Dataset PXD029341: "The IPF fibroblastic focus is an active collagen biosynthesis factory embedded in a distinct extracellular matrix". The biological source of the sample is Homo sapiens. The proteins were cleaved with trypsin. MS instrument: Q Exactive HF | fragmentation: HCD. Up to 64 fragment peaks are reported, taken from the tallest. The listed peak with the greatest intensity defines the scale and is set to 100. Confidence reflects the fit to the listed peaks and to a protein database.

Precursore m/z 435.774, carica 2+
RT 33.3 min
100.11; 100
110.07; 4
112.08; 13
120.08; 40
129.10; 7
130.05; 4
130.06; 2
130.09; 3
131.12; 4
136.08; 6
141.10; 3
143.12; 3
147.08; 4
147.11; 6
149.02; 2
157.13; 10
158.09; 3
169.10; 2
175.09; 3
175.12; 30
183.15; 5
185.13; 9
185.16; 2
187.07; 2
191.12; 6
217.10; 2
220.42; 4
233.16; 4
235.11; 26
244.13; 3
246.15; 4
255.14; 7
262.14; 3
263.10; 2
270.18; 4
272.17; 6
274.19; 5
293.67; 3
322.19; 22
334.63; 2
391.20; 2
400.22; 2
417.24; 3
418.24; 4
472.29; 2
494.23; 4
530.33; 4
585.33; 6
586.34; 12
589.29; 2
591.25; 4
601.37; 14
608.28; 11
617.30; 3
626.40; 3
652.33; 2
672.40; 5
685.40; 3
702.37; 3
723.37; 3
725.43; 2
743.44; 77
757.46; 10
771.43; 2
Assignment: IK(fo)ALLER, 0.40 or anything else, 0.60
Measured neutral mass: 869.533 Da
What each peak is: y1 = 175.12 | y5 = 601.37 | y6 = 757.46 | b2 = 270.18 | y4 = 530.33 | y1-NH3 = 158.09 | y3 = 417.24 | y3-NH3 = 400.22